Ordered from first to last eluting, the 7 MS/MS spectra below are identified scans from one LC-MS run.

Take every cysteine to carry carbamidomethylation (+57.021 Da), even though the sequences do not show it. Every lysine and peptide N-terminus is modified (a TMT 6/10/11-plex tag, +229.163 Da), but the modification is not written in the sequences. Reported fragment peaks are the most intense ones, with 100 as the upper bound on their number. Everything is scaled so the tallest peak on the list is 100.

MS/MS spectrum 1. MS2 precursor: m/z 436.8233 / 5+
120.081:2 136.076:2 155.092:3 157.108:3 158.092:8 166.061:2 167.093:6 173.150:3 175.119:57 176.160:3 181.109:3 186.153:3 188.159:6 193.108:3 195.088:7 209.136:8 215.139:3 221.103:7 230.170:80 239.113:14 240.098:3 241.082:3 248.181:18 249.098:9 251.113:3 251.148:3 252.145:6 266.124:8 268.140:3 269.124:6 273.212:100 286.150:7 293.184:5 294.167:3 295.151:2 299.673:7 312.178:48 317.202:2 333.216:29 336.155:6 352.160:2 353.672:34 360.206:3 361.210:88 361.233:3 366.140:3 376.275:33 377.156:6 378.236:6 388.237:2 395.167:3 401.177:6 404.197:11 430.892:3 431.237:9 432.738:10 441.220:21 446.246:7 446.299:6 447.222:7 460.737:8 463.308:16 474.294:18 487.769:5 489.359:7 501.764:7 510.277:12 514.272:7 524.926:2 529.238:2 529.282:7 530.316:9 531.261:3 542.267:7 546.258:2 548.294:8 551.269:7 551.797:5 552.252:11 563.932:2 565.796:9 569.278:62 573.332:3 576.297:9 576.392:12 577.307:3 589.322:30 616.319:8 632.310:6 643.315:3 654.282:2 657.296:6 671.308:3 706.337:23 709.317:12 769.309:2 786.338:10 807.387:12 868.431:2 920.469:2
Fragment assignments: 175.12 is y1 +R, 312.18 is y2 +H, 441.22 is y3 +E, 569.28 is y4 +Q, 706.34 is y5 +H, 353.67 is y5 2+, 807.39 is y6 +T, 404.20 is y6 2+, 920.47 is y7 +L, 460.74 is y7 2+, 361.21 is b1 +M, 474.29 is b2 +I, 589.32 is b3 +D, 501.76 is b6 2+ +ERQ, 565.80 is b7 2+ +Q, 157.11 is y1-H2O, 158.09 is y1-NH3, 294.17 is y2-H2O, 295.15 is y2-NH3, 551.27 is y4-H2O, 552.25 is y4-NH3, 333.22 is a1, 446.30 is a2, 215.14 is internal LT, 221.10 is internal TH-H2O, 239.11 is internal TH, 266.12 is internal HQ, 268.14 is internal ER-H2O, 286.15 is internal ER, 377.16 is internal HQE-H2O, 395.17 is internal HQE, 401.18 is internal DER, 529.24 is internal DERQ, 542.27 is internal ERQQ, 230.17 is tag ion
ID: MIDERQQELTHQEHR with an M+1 precursor
P(correct): 99%
From protein: Vinculin (VCL, P18206)
Order not fixed by the main ion series: E4-Q6

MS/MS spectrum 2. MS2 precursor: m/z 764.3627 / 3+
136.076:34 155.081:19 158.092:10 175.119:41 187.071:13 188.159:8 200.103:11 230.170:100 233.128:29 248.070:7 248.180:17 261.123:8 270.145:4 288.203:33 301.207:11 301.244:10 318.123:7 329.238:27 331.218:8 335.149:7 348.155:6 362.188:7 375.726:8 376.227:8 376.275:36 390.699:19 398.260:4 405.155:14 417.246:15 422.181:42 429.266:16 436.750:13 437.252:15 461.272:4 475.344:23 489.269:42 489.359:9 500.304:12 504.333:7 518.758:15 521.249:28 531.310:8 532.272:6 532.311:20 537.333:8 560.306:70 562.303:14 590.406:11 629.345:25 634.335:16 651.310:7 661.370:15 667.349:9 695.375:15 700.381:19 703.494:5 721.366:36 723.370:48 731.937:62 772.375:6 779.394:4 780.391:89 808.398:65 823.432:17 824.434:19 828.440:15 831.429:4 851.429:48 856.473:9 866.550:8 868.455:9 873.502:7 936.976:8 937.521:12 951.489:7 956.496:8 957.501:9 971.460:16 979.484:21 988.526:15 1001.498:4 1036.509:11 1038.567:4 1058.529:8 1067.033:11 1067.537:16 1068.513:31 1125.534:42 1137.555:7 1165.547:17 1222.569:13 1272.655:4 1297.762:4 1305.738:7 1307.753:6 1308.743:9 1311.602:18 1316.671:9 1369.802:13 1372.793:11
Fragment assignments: 175.12 is y1 +R, 335.15 is y2 +C, 422.18 is y3 +S, 521.25 is y4 +V, 634.34 is y5 +L, 721.37 is y6 +S, 808.40 is y7 +S, 971.46 is y8 +Y, 1068.51 is y9 +P, 1125.53 is y10 +G, 1311.60 is y12 +GE, 329.24 is b1 +V, 489.27 is b2 +C, 560.31 is b3 +A, 723.37 is b4 +Y, 780.39 is b5 +G, 851.43 is b6 +A, 979.48 is b7 +Q, 1036.51 is b8 +G, 1165.55 is b9 +E, 1222.57 is b10 +G, 158.09 is y1-NH3, 318.12 is y2-NH3, 405.16 is y3-NH3, 301.24 is a1, 461.27 is a2, 532.31 is a3, 695.38 is a4, 823.43 is a6, 951.49 is a7, 1137.56 is a9, 155.08 is internal GP, 187.07 is internal GE, 200.10 is internal AQ, 233.13 is internal PY-CO, 248.07 is internal SC, 261.12 is internal PY, 348.16 is internal PYS, 136.08 is immonium Y, 230.17 is tag ion, 824.43 is a6 13C
ID: VCAYGAQGEGPYSSLVSCR with an M+1 precursor
P(correct): 99%
From protein: Integrin beta-4 (ITGB4, P16144)
Order not fixed by the main ion series: none

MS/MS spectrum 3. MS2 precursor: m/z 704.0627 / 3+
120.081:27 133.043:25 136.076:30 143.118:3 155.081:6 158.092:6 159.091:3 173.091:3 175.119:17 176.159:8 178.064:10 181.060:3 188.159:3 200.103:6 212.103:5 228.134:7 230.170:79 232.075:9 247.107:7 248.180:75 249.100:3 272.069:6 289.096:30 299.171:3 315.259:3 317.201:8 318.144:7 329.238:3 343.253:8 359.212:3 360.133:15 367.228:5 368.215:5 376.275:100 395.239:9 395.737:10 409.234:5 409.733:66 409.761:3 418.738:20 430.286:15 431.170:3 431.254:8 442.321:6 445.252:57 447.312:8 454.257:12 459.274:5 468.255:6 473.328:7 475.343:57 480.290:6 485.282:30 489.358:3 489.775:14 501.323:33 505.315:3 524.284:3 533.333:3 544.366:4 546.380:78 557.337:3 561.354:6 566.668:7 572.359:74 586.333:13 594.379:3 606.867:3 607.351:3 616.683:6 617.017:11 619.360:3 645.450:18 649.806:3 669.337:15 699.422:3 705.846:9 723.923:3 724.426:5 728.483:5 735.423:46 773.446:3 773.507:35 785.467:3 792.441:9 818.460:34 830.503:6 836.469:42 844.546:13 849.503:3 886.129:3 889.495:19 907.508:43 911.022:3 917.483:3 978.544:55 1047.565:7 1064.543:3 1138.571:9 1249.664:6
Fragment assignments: 376.28 is y1 +K, 475.34 is y2 +V, 546.38 is y3 +A, 645.45 is y4 +V, 773.51 is y6 +AG, 844.55 is y7 +A, 317.20 is b1 +S, 430.29 is b2 +L, 501.32 is b3 +A, 572.36 is b4 +A, 735.42 is b5 +Y, 836.47 is b6 +T, 907.51 is b7 +A, 978.54 is b8 +A, 1138.57 is b9 +C, 818.46 is b6-H2O, 889.50 is b7-H2O, 473.33 is a3, 544.37 is a4, 155.08 is internal TA-H2O, 173.09 is internal TA, 200.10 is internal QA, 228.13 is internal AGV, 232.08 is internal AC, 289.10 is internal CQ, 299.17 is internal AAGV, 360.13 is internal ACQ, 431.17 is internal AACQ, 133.04 is immonium C(cam), 136.08 is immonium Y, 230.17 is tag ion
ID: SLAAYTAACQAAGVAVK
P(correct): 99%
From protein: IgGFc-binding protein (FCGBP, Q9Y6R7)
Order not fixed by the main ion series: A12-G13

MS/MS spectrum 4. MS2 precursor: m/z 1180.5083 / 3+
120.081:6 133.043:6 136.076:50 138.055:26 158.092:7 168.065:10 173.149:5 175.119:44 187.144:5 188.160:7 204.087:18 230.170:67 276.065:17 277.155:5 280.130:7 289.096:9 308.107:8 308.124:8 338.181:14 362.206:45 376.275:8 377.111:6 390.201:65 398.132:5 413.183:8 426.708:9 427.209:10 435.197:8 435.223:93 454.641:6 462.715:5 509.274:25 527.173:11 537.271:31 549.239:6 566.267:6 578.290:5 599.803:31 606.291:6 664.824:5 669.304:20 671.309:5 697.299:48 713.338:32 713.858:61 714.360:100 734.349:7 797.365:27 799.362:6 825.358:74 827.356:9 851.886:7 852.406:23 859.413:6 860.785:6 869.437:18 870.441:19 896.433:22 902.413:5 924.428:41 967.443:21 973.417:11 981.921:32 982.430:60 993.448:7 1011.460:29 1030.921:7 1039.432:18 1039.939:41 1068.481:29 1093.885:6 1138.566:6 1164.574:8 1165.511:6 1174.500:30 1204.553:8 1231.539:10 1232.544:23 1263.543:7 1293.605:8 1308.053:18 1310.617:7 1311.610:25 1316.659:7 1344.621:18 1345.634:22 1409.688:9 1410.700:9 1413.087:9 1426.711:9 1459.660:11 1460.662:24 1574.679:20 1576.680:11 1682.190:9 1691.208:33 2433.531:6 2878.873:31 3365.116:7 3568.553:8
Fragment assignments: 175.12 is y1 +R, 338.18 is y2 +Y, 566.27 is y4 +NN, 713.34 is y5 +F, 869.44 is y6 +R, 435.22 is y6 2+, 599.80 is y9 2+ +TID, 1426.71 is y11 +VE, 713.86 is y11 2+, 981.92 is y15 2+, 1039.43 is y16 2+ +D, 1263.54 is y20 2+, 390.20 is b1 +C, 537.27 is b2 +F, 697.30 is b3 +C, 825.36 is b4 +Q, 924.43 is b5 +V, 1011.46 is b6 +S, 1068.48 is b7 +G, 1231.54 is b8 +Y, 1344.62 is b9 +L, 1459.66 is b10 +D, 1574.68 is b11 +D, 158.09 is y1-NH3, 435.20 is y3-NH3, 549.24 is y4-NH3, 852.41 is y6-NH3, 426.71 is y6-NH3 2+, 967.44 is y7-NH3, 1310.62 is y10-NH3, 1409.69 is y11-NH3, 973.42 is y15-NH3 2+, 1030.92 is y16-NH3 2+, 993.45 is b6-H2O, 362.21 is a1, 509.27 is a2, 669.30 is a3, 797.37 is a4, 896.43 is a5, 276.07 is internal DC, 277.16 is internal YL, 289.10 is internal CQ, 308.11 is internal FC, 308.12 is internal SGY, 377.11 is internal DCT, 120.08 is immonium F, 133.04 is immonium C(cam), 136.08 is immonium Y, 230.17 is tag ion, 427.21 is y6-NH3 2+ 13C, 714.36 is y11 2+ 13C, 870.44 is y6 13C, 982.43 is y15 2+ 13C, 1039.94 is y16 2+ 13C, 1232.54 is b8 13C, 1311.61 is y10-NH3 13C, 1345.63 is b9 13C, 1410.70 is y11-NH3 13C, 1460.66 is b10 13C
ID: CFCQVSGYLDDCTCDVETIDRFNNYR with an M+3 precursor
P(correct): 99%
From protein: ERO1-like protein alpha (ERO1A, Q96HE7)
Order not fixed by the main ion series: C12-D15, V16-E17, T18-D20

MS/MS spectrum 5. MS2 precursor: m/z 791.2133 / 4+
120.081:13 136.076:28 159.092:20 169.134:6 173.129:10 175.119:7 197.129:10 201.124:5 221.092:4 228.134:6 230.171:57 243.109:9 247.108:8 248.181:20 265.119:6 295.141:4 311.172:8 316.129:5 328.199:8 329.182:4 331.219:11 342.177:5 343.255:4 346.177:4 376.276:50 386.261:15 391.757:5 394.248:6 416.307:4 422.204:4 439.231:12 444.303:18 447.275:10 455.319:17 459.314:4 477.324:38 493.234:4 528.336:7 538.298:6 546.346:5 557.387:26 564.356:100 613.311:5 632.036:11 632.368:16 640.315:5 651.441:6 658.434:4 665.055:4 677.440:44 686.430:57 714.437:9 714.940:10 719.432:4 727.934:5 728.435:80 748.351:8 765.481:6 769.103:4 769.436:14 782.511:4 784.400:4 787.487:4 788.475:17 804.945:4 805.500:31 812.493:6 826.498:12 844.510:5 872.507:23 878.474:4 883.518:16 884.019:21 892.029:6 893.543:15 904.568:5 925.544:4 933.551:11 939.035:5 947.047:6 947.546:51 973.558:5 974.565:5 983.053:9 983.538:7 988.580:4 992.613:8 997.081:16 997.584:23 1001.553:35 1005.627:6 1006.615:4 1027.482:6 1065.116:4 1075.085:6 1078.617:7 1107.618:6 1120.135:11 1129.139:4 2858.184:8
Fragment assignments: 376.28 is y1 +K, 477.32 is y2 +T, 564.36 is y3 +S, 677.44 is y4 +I, 805.50 is y5 +Q, 904.57 is y6 +V, 331.22 is b1 +T, 444.30 is b2 +I, 557.39 is b3 +L, 686.43 is b4 +E, 872.51 is b5 +W, 1001.55 is b6 +E, 728.44 is b8 2+ +PK, 826.50 is b10 2+ +PV, 883.52 is b11 2+ +N, 947.55 is b12 2+ +Q, 997.08 is b13 2+ +V, 1078.62 is b14 2+ +Y, 1129.14 is b15 2+ +T, 459.31 is y2-H2O, 546.35 is y3-H2O, 787.49 is y5-H2O, 788.48 is y5-NH3, 394.25 is y5-H2O 2+, 983.54 is b6-H2O, 719.43 is b8-H2O 2+, 939.04 is b12-NH3 2+, 1120.14 is b15-H2O 2+, 416.31 is a2, 658.43 is a4, 844.51 is a5, 973.56 is a6, 169.13 is internal PV-CO, 173.13 is internal TV-CO, 197.13 is internal PV, 201.12 is internal TV, 228.13 is internal QV, 243.11 is internal NQ, 247.11 is internal YT-H2O, 265.12 is internal YT, 311.17 is internal PVN, 316.13 is internal EW, 329.18 is internal TVQ, 342.18 is internal VNQ, 439.23 is internal PVNQ, 455.32 is internal PK, 538.30 is internal PVNQV, 651.44 is internal PKPV, 765.48 is internal PKPVN, 893.54 is internal PKPVNQ, 136.08 is immonium Y, 159.09 is immonium W, 230.17 is tag ion, 884.02 is b11 2+ 13C, 974.57 is a6 13C, 997.58 is b13 2+ 13C
ID: TILEWEPKPVNQVYTVQISTK with an M+1 precursor
P(correct): 99%
From protein: Tissue factor (F3, P13726)
Order not fixed by the main ion series: P7-K8, P9-V10

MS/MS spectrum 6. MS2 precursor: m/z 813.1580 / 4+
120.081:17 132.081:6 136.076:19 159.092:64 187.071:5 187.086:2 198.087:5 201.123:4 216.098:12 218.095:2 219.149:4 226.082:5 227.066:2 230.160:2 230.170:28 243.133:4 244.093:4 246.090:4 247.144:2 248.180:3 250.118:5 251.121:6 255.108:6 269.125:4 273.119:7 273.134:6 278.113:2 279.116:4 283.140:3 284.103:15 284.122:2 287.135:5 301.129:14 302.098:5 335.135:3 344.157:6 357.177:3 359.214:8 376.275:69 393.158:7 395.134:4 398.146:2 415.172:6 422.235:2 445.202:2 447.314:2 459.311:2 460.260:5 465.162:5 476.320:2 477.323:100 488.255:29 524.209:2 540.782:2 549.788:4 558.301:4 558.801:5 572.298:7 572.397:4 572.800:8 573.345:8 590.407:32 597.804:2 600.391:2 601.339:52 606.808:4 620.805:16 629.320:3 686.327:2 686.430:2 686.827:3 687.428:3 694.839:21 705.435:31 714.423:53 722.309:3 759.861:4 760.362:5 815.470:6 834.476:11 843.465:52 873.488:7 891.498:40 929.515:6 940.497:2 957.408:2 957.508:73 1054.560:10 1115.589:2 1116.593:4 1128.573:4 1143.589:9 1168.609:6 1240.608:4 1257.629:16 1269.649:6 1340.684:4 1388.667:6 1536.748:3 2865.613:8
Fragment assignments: 376.28 is y1 +K, 477.32 is y2 +T, 590.41 is y3 +L, 705.44 is y4 +D, 834.48 is y5 +E, 891.50 is y6 +G, 1054.56 is y7 +Y, 1168.61 is y8 +N, 1269.65 is y9 +T, 1340.68 is y10 +A, 359.21 is b1 +E, 488.26 is b2 +E, 601.34 is b3 +I, 714.42 is b4 +L, 843.47 is b5 +E, 957.51 is b6 +N, 1143.59 is b7 +W, 1257.63 is b8 +N, 1388.67 is b9 +M, 459.31 is y2-H2O, 230.16 is y2-H2O 2+, 572.40 is y3-H2O, 687.43 is y4-H2O, 873.49 is y6-H2O, 1240.61 is b8-NH3, 460.26 is a2, 573.35 is a3, 686.43 is a4, 815.47 is a5, 929.52 is a6, 1115.59 is a7, 187.07 is internal GE, 198.09 is internal SQ-H2O, 216.10 is internal SQ, 218.10 is internal NM-CO, 219.15 is internal FV-CO, 226.08 is internal EN-H2O, 243.13 is internal EI, 244.09 is internal EN, 246.09 is internal NM, 247.14 is internal FV, 250.12 is internal NY-CO, 251.12 is internal MF-CO, 255.11 is internal GSQ-H2O, 269.13 is internal SQA-H2O, 273.12 is internal GSQ, 273.13 is internal NW-CO, 278.11 is internal NY, 279.12 is internal MF, 287.14 is internal SQA, 301.13 is internal NW, 302.10 is internal GED, 335.14 is internal NYG, 344.16 is internal GSQA, 357.18 is internal LEN, 393.16 is internal NMF, 415.17 is internal NWN, 465.16 is internal YGED, 120.08 is immonium F, 136.08 is immonium Y, 159.09 is immonium W, 230.17 is tag ion, 1116.59 is a7 13C
ID: EEILENWNMFVGSQATNYGEDLTK with an M+3 precursor
P(correct): 98%
From protein: Reticulocalbin-1 (RCN1, Q15293)
Order not fixed by the main ion series: F10-Q14

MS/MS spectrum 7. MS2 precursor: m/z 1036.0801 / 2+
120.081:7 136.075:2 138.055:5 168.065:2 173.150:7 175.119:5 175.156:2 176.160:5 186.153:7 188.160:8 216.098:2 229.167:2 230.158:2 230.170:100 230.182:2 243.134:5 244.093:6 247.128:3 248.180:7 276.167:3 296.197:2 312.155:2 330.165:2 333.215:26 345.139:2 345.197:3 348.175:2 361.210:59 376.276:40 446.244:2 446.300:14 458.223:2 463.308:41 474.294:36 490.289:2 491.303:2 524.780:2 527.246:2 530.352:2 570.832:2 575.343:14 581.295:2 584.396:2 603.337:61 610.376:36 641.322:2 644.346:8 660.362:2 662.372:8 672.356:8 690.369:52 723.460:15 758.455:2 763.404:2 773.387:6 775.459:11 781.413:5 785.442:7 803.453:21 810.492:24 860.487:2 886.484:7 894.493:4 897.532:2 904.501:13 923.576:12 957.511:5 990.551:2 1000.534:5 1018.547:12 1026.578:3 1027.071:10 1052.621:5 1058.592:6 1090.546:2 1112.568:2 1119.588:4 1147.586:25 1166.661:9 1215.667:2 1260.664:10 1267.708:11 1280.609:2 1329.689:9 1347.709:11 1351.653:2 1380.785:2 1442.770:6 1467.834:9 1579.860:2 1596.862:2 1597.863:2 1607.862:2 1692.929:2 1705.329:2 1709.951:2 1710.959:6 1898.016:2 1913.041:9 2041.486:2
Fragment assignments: 376.28 is y1 +K, 463.31 is y2 +S, 610.38 is y3 +F, 723.46 is y4 +L, 810.49 is y5 +S, 923.58 is y6 +L, 1052.62 is y7 +E, 1166.66 is y8 +N, 1267.71 is y9 +T, 1380.79 is y10 +I, 1467.83 is y11 +S, 1596.86 is y12 +E, 1709.95 is y13 +L, 361.21 is b1 +M, 474.29 is b2 +L, 603.34 is b3 +E, 690.37 is b4 +S, 803.45 is b5 +I, 904.50 is b6 +T, 1018.55 is b7 +N, 1147.59 is b8 +E, 1260.66 is b9 +L, 1347.71 is b10 +S, 1607.86 is b12 +LF, 1692.93 is y13-NH3, 672.36 is b4-H2O, 785.44 is b5-H2O, 886.48 is b6-H2O, 1000.53 is b7-H2O, 1329.69 is b10-H2O, 1442.77 is b11-H2O, 333.22 is a1, 446.30 is a2, 575.34 is a3, 662.37 is a4, 775.46 is a5, 990.55 is a7, 1119.59 is a8, 1579.86 is a12, 1026.58 is p-H2O 2+, 1027.07 is p-NH3 2+, 216.10 is internal TN, 243.13 is internal LE, 244.09 is internal NE, 312.16 is internal LES-H2O, 330.17 is internal LES, 345.14 is internal TNE, 458.22 is internal ITNE, 120.08 is immonium F, 230.17 is tag ion, 1597.86 is y12 13C, 1710.96 is y13 13C
ID: MLESITNELSLFSK with an M+1 precursor
P(correct): 99%
From protein: Enhancer of mRNA-decapping protein 3 (EDC3, Q96F86)
Order not fixed by the main ion series: none

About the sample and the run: The biological source of the sample is Homo sapiens. Recorded for this sample: material: lung tissue; clinical group: never-smoker lung adenocarcinoma without EGFR or ALK alteration; extract: tryptic peptides, high-pH reversed-phase fraction, global proteome; fraction: 18. Enzymatic digestion was performed using trypsin. Instrument used: Q Exactive. Fragmentation used: HCD.